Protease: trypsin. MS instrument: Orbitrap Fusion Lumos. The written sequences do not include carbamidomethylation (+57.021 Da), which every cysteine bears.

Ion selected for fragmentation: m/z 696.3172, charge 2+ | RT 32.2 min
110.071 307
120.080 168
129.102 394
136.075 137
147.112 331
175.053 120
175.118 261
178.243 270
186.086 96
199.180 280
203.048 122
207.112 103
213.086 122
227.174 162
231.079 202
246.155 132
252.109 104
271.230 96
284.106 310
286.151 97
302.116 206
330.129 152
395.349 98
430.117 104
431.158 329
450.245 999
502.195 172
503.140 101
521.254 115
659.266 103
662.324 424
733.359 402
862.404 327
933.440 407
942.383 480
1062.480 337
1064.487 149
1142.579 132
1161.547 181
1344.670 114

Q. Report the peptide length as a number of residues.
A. Residue count: 13.

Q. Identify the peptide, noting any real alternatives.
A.
* M[Oxidation]T[Dehydrated]VEAEAPDFGAR [fairly confident]

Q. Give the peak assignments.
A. 175.118 -> y1 +R | 246.155 -> y2 +A | 450.245 -> y4 +FG | 662.324 -> y6 +PD | 733.359 -> y7 +A | 862.404 -> y8 +E | 933.440 -> y9 +A | 1062.480 -> y10 +E | 1161.547 -> y11 +V | 231.079 -> b2 +M[Oxidation]T[Dehydrated] | 659.266 -> b6 | 942.383 -> b9 +APD | 286.151 -> y3-NH3 | 213.086 -> internal PD | 330.129 -> internal EAE | 120.080 -> immonium F

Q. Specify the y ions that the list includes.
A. y1, y2, y4, y6, y7, y8, y9, y10 and y11.

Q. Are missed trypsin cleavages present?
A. It has none.